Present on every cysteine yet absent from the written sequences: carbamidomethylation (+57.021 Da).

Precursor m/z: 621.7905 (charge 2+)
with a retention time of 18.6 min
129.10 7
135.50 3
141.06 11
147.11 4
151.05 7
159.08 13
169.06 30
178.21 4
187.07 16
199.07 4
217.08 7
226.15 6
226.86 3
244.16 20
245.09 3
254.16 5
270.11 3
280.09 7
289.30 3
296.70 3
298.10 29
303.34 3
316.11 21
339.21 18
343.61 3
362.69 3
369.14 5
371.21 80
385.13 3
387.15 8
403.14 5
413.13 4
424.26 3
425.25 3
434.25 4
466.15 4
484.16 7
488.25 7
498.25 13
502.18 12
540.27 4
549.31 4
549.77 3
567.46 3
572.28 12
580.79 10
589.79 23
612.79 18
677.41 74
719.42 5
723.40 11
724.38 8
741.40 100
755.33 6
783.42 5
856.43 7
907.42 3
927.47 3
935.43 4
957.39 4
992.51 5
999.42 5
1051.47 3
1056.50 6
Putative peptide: [Acetyl]-GSEADPRPM[Oxidation]PK
Certainty: 85%
Other candidates: none close
Modifications: acetylation on the N-terminus and oxidation on M9
Calculated monoisotopic mass: 1241.5710 Da
Precursor error: -3.7 ppm
Matched intensity: 83%
Cleavages seen: 8 of 10
Source protein: NADH dehydrogenase subunit G (nuoG, A5FKK1)
Taxon: Flavobacterium johnsoniae
Observed mass: 1241.566 Da
Order taken from the database: P6-R7, P8-M9
Labelled peaks: 129.10 y1-H2O; 147.11 y1; 159.08 a2; 169.06 b2-H2O; 187.07 b2; 199.07 internal SE-H2O; 217.08 internal SE; 226.15 y2-H2O; 244.16 y2; 245.09 internal PM[Oxidation]; 254.16 internal PR; 298.10 b3-H2O; 316.11 b3; 339.21 y6-CH4SO(2+); 362.69 y6-NH3(2+); 369.14 b4-H2O; 371.21 y6(2+); 387.15 b4; 403.14 internal SEAD; 424.26 y4-CH4SO; 484.16 b5-H2O; 488.25 y4; 498.25 internal PRPM[Oxidation]; 502.18 b5; 540.27 y10-CH4SO(2+); 572.28 y10(2+); 589.79 precursor-CH4SO(2+); 612.79 precursor-H2O(2+); 677.41 y6-CH4SO; 724.38 y6-NH3; 741.40 y6; 755.33 b7; 856.43 y7; 927.47 y8; 992.51 y9-CH4SO; 999.42 b9; 1056.50 y9

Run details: Sampled organism(s): Flavobacterium johnsoniae UW101. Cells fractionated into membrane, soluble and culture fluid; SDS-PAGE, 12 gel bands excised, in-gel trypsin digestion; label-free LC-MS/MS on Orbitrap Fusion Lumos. The sample: strain: UW101; extract: SDS-PAGE gel bands, trypsin digest. Protease: trypsin. These spectra were measured on Orbitrap Fusion Lumos.